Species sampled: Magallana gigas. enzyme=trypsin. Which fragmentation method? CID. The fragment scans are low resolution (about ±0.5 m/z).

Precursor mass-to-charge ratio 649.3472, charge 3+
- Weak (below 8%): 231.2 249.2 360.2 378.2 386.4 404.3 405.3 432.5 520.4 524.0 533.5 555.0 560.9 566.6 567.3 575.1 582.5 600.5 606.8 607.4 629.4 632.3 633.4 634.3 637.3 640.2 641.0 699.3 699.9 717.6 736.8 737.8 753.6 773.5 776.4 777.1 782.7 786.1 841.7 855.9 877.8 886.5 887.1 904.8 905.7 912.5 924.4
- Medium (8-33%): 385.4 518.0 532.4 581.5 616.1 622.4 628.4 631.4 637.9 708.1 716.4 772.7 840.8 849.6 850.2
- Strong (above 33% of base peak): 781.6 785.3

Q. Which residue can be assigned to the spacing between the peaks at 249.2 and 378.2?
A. The gap equals 129.0 and corresponds to glutamate (E), which has a residue mass of 129.0.

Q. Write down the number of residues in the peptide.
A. The peptide has 17 residues.

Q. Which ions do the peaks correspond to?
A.
y(3): 385.4
y(4): 532.4
y(6): 716.4
y(9)^2: 518.0
y(14)^2: 785.3
y(15)^2: 849.6
b(2): 249.2
b(3): 378.2
b(8): 912.5
b(11)^2: 616.1
b(13)^2: 708.1
b(14)^2: 781.6
y(5)-NH3: 628.4
b(2)-H2O: 231.2
b(3)-H2O: 360.2
b(14)-H2O^2: 772.7
y(3)+i: 386.4
y(4)+i: 533.5
y(5)-NH3+i: 629.4
y(6)+i: 717.6

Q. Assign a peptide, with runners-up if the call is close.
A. FTEPPKLVGNM[Oxidation]ALM[Oxidation]PLR - 99%

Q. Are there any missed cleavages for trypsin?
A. 1 skipped, after K6.

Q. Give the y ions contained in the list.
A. y3, y4, y6, y9, y14 and y15.

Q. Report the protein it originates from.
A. Actin-related protein 2/3 complex subunit 3 (CGI_10024321, K1QPZ1), residues 13 to 29 (not unique: other genes encoding it, 2).